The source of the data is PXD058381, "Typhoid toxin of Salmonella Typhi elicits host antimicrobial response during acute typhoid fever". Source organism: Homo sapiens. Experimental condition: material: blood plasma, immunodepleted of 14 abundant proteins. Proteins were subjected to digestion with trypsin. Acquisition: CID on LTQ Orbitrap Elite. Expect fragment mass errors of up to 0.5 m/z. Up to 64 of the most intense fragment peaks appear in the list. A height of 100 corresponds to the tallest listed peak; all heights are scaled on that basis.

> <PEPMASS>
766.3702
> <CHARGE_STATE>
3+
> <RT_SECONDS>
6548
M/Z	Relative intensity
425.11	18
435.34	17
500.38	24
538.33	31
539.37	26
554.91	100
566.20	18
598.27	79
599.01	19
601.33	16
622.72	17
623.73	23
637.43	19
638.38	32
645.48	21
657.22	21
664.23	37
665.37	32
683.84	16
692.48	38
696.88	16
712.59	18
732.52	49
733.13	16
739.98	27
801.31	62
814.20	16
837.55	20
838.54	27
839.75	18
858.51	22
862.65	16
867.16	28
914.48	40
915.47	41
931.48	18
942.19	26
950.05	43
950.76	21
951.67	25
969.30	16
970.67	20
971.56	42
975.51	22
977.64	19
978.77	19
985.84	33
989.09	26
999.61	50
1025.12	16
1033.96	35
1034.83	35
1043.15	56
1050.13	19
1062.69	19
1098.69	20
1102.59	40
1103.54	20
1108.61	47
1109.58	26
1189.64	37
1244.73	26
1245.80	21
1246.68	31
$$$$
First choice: IVEGSDAEIGMSPW[+31.9898]QVMLFR
Probability correct: 85%
Close rivals: none
Chemical formula: C101H157N25O32S2 | Error: +0.9 ppm | Bonds covered: 11 of 19 | Taxon: Homo sapiens | Order not fixed by the main ion series: I1-V2, S5-D6, A7-E8, P13-Q15, V16-M17, L18-R20
Explained peaks: 435.34: y3, 554.91: y8^2+, 601.33: b6, 664.23: y10^2+, 665.37: y5, 692.48: y11^2+, 801.31: b8, 914.48: b9, 950.05: y16^2+, 971.56: b10, 978.77: y17^2+, 1043.15: y18^2+, 1102.59: b11, 1103.54: b11 isotope, 1108.61: y8, 1109.58: y8 isotope, 1189.64: b12